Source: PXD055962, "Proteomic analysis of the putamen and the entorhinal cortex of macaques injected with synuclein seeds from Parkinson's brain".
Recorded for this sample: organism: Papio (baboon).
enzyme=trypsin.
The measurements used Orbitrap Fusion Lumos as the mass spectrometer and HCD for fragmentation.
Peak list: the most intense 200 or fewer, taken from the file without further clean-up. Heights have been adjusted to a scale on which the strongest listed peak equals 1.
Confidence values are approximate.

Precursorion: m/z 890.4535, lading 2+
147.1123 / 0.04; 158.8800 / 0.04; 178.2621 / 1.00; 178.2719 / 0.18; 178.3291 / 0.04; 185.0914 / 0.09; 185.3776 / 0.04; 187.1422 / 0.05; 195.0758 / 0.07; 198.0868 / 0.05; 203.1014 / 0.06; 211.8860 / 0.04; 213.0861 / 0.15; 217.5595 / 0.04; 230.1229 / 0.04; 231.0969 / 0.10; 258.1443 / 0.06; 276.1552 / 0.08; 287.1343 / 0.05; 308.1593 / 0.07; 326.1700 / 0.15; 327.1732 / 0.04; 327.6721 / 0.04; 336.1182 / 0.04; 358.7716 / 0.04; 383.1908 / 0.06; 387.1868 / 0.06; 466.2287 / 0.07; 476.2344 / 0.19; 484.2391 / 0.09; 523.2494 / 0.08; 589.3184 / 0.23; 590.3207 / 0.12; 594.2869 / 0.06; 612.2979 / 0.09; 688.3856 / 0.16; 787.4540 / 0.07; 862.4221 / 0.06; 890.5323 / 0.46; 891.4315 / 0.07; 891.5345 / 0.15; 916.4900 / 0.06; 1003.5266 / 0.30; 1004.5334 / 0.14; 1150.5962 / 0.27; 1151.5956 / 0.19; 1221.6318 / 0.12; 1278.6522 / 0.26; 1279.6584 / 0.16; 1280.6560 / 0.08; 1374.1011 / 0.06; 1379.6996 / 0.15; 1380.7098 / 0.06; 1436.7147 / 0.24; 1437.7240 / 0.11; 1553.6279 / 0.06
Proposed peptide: ETLGTGAFSEVVLAEEK
Confidence: very strong, 99%
Modifications: none | Theoretical neutral mass: 1778.8938 Da | Cleavages seen: 14 of 16 | Measured neutral mass: 1778.892 Da
Explained peaks:
147.1123  y1
203.1014  a2
213.0861  b2-H2O
231.0969  b2
258.1443  y2-H2O
276.1552  y2
287.1343  int GTGA
326.1700  b3-H2O
327.1732  b3-H2O 13C
383.1908  b4-H2O
387.1868  y3-H2O
476.2344  y4
484.2391  b5-H2O
589.3184  y5
590.3207  y5 13C
612.2979  b7-H2O
688.3856  y6
787.4540  y7
916.4900  y8
1003.5266  y9
1004.5334  y9 13C
1150.5962  y10
1151.5956  y10 13C
1221.6318  y11
1278.6522  y12
1279.6584  y12 13C
1280.6560  y12 13C2
1379.6996  y13
1380.7098  y13 13C
1436.7147  y14
1437.7240  y14 13C